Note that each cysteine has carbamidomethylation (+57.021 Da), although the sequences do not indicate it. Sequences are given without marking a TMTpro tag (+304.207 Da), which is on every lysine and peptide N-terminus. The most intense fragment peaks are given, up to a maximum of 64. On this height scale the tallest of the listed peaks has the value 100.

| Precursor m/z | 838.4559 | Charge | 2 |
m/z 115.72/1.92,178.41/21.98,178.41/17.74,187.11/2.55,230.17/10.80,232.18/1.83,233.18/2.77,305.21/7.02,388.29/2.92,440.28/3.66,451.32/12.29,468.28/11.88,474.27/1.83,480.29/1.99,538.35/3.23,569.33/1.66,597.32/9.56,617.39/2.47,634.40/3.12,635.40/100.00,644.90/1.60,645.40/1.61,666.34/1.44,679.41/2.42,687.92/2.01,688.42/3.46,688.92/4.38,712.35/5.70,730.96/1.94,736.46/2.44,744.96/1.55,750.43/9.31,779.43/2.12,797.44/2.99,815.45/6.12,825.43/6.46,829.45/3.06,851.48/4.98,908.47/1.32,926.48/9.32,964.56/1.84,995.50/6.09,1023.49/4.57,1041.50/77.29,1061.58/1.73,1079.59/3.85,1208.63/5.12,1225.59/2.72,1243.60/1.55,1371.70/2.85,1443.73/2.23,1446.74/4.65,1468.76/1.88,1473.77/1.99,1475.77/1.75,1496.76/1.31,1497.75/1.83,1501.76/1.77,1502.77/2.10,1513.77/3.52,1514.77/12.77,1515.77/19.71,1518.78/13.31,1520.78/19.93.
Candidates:
1. YES(fo)LTDPSK, 90%
Calculated mass: 1674.8962 Da
Explained intensity: 60%
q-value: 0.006
Observed mass: 1674.897 Da
Order not fixed by the main ion series: none
Matched peaks:
  305.21 cleaved tag
  440.28 a1
  451.32 y1
  468.28 b1
  474.27 y6-17^2
  538.35 y2
  569.33 a2
  597.32 b2
  617.39 y3-18
  635.40 y3
  712.35 b3
  750.43 y4
  797.44 a4
  825.43 b4
  829.45 precursor-18^2
  851.48 y5
  908.47 b5-18
  926.48 b5
  964.56 y6
  1023.49 b6-18
  1041.50 b6
  1061.58 y7-18
  1079.59 y7
  1208.63 y8
  1225.59 b8

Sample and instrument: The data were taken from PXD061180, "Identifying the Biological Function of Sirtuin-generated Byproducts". Organism(s): Homo sapiens. Sample conditions: strain: HCT116; material: cell lysate; extract: soluble fraction after 48-58 °C heat gradient; multiplexed treatments: water control, O-acetyl-ADP-ribose, ADP-ribose, nicotinamide, NAD, AMP (1 mM each). The protease used was trypsin. Mass spectrometer: Orbitrap Fusion Lumos. Fragmentation method: HCD.